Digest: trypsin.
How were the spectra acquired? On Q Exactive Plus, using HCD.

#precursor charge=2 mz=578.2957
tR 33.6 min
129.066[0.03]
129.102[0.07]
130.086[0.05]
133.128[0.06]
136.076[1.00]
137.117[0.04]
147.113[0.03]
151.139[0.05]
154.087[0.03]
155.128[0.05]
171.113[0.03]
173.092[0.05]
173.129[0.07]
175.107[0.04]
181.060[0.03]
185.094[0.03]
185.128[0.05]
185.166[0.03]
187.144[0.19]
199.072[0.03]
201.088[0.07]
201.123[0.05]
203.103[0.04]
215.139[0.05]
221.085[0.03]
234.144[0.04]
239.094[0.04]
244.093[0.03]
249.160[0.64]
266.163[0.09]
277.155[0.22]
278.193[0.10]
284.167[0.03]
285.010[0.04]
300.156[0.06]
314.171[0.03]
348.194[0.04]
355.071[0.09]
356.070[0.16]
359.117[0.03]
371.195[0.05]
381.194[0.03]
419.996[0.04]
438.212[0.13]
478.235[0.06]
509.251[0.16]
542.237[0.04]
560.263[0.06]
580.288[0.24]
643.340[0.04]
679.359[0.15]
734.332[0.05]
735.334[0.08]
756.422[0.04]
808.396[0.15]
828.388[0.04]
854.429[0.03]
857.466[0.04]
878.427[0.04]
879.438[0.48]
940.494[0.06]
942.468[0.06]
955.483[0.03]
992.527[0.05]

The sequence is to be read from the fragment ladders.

The neutral mass of the precursor (m/z 578.2957, 2+) is 1154.577 Da.

Take water plus a proton (19.018) as the start and read the y series from the C-terminus:
y1 151.139: +132.121 = K(+4.03)
y2 266.163: +115.024 = D
y3 381.194: +115.031 = D
y4 438.212: +57.018 = G
y5 509.251: +71.039 = A
y6 580.288: +71.037 = A
y7 679.359: +99.071 = V
y8 808.396: +129.037 = E
y9 879.438: +71.042 = A
y10 992.527: +113.089 = L/I
What remains between the final y ion and the whole peptide (MH+)? 163.06 = Y

b series from the N-terminal end, starting value H+ (1.007):
b2 277.155: +276.148 = possibly L/I + Y
b3 348.194: +71.039 = A

The matched peptide is YLAEVAAGDDK(+4), calculated mass 1154.576 Da. The ladders do not distinguish L from I.

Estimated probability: 0.99
Fragment assignments: 151.14 = y1, 266.16 = y2, 381.19 = y3, 438.21 = y4, 509.25 = y5, 580.29 = y6, 679.36 = y7, 808.40 = y8, 879.44 = y9, 992.53 = y10, 277.16 = b2, 348.19 = b3, 133.13 = y1-H2O, 249.16 = a2, 129.07 = int. AG, 171.11 = int. VA, 173.09 = int. AE-CO, 185.13 = int. LA, 201.09 = int. AE, 244.09 = int. AGD, 300.16 = int. AEV, 314.17 = int. LAE, 371.20 = int. AEVA, 136.08 = imm(Y)